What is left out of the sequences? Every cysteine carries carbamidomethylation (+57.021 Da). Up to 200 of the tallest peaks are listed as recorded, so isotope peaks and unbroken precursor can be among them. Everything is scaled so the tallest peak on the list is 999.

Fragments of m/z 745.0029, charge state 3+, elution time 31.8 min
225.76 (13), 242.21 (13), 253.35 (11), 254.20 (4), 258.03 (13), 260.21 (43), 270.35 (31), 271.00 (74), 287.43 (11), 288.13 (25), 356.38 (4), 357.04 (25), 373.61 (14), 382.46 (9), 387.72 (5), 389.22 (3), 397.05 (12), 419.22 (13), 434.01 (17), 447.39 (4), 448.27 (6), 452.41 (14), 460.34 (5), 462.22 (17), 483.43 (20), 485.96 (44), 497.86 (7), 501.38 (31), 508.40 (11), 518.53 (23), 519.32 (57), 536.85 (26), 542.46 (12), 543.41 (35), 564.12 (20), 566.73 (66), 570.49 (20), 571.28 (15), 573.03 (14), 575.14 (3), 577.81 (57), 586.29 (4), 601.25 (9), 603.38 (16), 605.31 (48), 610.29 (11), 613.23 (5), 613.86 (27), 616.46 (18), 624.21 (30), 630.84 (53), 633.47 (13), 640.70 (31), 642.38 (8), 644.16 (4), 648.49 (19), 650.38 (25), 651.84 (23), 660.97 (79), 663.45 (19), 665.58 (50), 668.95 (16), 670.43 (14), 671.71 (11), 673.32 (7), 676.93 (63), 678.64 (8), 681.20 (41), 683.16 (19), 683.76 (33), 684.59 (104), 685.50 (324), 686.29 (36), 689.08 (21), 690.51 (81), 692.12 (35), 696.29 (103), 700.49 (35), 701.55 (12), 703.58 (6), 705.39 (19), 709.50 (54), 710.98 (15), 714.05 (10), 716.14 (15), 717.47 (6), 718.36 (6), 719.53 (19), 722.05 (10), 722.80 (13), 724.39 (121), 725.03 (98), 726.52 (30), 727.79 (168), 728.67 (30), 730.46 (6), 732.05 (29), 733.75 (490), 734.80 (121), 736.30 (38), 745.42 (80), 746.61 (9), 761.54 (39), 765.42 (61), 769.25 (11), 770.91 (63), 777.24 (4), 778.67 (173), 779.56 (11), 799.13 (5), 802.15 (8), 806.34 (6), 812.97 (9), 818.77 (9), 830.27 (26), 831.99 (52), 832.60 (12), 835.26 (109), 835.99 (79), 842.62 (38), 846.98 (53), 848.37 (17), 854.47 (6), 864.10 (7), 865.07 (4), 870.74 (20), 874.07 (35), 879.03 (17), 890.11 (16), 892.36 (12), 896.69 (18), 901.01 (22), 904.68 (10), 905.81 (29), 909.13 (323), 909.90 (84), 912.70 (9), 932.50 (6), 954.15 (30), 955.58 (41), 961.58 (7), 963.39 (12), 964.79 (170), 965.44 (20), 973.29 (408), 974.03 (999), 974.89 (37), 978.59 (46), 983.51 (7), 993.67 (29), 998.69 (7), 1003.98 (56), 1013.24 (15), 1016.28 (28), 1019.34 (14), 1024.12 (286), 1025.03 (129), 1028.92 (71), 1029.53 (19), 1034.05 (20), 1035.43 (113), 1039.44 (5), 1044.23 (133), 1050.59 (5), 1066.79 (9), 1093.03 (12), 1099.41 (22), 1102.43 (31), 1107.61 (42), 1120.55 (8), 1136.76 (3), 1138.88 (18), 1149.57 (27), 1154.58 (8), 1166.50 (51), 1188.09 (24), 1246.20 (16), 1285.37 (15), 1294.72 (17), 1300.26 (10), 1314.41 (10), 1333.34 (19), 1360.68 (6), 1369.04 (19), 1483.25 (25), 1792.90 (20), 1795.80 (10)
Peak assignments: 577.81 (y9^2), 685.50 (y11^2), 778.67 (y12^2), 835.26 (y13^2), 909.13 (y14^2), 973.29 (y15^2), 1024.12 (y16^2), 288.13 (b2), 564.12 (b4), 1166.50 (b9), 696.29 (b16^3), 1035.43 (b16-NH3^2), 260.21 (a2), 964.79 (y15-H2O^2 or y15-NH3^2)
ID: WTEFNWSQSYKEKQENE
Chance of being right: 99%
Other possibilities: n/a
Chemical formula: C100H137N25O34 | Error: +4.9 ppm | Intensity explained: 27% | Backbone bonds with an ion: 9 of 16 | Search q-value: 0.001 | From protein: Glucose-6-phosphate 1-dehydrogenase (zwf, A0A2T5ILC9) | Location: 490-506 | Protein's organism: Trichococcus patagoniensis | Precursor neutral mass: 2231.987 Da

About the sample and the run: The sample was sourced from Trichococcus patagoniensis. Experimental condition: strain: DSM 18806T; material: cells; treatment: growth at 30 °C; extract: French press lysate, in-gel tryptic digest; fraction: gel slice b. The peptides come from proteins digested with trypsin. Data were collected with CID fragmentation on LTQ Orbitrap. Fragments were measured at unit resolution, so match them within 0.5 m/z.